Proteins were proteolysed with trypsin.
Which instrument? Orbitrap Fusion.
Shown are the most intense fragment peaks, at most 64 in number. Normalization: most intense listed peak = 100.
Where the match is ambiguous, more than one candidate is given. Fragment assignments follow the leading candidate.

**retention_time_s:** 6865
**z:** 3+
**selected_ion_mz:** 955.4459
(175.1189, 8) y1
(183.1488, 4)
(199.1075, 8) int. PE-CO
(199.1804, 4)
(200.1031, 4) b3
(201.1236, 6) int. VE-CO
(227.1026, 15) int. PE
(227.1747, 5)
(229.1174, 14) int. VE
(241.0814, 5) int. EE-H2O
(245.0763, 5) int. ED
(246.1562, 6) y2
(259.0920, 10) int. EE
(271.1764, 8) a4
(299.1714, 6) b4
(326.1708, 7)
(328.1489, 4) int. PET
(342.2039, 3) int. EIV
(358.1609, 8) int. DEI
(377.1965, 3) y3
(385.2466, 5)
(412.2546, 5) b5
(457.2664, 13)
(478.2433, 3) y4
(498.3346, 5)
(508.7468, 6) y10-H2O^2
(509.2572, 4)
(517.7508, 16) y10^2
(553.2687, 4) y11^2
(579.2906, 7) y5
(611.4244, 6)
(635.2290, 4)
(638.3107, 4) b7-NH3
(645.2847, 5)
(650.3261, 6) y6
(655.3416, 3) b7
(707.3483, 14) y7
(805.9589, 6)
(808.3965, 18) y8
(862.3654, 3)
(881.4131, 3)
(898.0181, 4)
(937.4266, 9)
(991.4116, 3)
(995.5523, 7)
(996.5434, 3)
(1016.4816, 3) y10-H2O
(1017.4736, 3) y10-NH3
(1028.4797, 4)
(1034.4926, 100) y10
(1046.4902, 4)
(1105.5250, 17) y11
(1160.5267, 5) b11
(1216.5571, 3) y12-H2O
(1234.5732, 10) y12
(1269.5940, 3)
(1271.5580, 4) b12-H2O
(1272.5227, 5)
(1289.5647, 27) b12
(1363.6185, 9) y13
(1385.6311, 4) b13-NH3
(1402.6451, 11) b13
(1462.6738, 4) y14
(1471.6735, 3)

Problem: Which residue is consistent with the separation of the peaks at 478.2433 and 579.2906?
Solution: The difference is 101.0473, which corresponds to threonine (T), residue mass 101.0477.

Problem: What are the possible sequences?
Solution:
* AAGVLNEDQFDEIVEEAPETGATTMAR (secure, 99%)

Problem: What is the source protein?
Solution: Ribosome maturation factor RimP (rimP, Q5LWL1, Ruegeria pomeroyi), residues 174 to 200.

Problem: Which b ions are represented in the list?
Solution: b3, b4, b5, b7, b11, b12 and b13.